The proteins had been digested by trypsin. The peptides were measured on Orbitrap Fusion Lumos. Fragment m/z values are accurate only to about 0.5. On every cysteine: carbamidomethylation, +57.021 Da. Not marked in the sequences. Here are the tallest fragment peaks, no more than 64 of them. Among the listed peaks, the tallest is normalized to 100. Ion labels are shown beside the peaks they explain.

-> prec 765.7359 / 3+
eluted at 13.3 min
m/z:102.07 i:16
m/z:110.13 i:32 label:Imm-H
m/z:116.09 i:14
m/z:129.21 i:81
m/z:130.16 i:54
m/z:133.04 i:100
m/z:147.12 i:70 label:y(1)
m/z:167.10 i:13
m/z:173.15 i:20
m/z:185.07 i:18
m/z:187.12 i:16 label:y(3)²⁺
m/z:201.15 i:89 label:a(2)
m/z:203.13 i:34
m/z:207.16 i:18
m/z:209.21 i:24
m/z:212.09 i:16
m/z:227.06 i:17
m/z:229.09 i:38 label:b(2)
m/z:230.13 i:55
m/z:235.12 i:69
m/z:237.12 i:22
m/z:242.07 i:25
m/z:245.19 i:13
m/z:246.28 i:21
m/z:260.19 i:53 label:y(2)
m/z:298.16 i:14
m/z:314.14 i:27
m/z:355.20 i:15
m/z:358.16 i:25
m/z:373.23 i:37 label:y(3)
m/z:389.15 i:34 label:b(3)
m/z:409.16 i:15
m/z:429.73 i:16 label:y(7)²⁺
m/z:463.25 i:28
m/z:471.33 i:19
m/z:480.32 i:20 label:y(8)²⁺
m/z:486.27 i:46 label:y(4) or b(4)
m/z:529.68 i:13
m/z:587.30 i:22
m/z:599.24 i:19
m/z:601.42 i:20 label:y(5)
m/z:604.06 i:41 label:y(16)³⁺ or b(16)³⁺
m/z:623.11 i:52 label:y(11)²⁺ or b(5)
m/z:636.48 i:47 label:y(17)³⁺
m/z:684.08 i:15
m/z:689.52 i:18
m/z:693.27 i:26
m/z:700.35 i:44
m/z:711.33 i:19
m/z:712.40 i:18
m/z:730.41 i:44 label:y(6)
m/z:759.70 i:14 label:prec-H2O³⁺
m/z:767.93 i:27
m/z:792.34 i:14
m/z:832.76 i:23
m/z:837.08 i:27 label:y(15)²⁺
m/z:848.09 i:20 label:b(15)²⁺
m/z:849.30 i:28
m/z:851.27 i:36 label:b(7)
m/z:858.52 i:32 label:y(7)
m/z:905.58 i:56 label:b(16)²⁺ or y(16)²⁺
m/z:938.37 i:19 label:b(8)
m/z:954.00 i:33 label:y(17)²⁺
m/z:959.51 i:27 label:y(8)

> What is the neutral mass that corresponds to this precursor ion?
It comes to 2294.186 Da, via (m/z − 1.00728) × 3.

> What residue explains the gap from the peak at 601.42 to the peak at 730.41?
Gap 128.99: glutamate (E), residue mass 129.04.

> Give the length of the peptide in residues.
20 residues long.

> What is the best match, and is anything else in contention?
- DLCPHLDSIGEVTKEDLLLK - near certain

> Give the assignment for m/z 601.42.
Identity of m/z 601.42: y(5) - the last 5 residues (DLLLK), charge 1+.